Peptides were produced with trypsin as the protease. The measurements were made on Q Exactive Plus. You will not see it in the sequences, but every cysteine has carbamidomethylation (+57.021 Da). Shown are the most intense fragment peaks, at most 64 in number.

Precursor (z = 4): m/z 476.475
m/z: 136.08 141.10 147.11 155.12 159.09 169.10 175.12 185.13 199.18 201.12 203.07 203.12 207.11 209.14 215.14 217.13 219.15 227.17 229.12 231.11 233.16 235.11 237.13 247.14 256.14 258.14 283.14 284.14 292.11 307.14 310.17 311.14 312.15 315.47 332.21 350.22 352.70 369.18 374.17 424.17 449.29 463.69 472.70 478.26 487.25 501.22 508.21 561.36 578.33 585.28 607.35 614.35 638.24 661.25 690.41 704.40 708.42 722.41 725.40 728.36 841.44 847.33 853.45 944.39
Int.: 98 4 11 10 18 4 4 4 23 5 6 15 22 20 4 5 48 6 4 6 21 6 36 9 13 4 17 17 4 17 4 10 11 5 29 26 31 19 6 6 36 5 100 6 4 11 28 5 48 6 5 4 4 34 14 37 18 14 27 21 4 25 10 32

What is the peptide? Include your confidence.
HVLVEFYAPWCGHCK
Certainty: 0.99

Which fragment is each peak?
472.70  y7++
136.08  immonium Y
578.33  b5+
237.13  b2+
449.29  b4+
661.25  y5+
944.39  y7+
332.21  b3-H2O+
508.21  y8++
725.40  b6+
350.22  b3+
847.33  y6+
207.11  int YA-CO
209.14  a2+
159.09  immonium W
307.14  y2+
284.14  int PW
283.14  int FY-CO
256.14  int PW-CO
501.22  y4+
147.11  y1+
311.14  int FY
424.17  y6++
235.11  int YA
315.47  y7+++
201.12  int VE-CO
229.12  int VE
169.10  int AP
141.10  int AP-CO

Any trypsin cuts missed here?
None.

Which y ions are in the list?
y1, y2, y4, y5, y6, y7 and y8.

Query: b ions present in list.
b2, b3, b4, b5 and b6.

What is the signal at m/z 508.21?
m/z 508.21 is labelled y8++, which refers to the last 8 residues (APWCGHCK), charge 2+.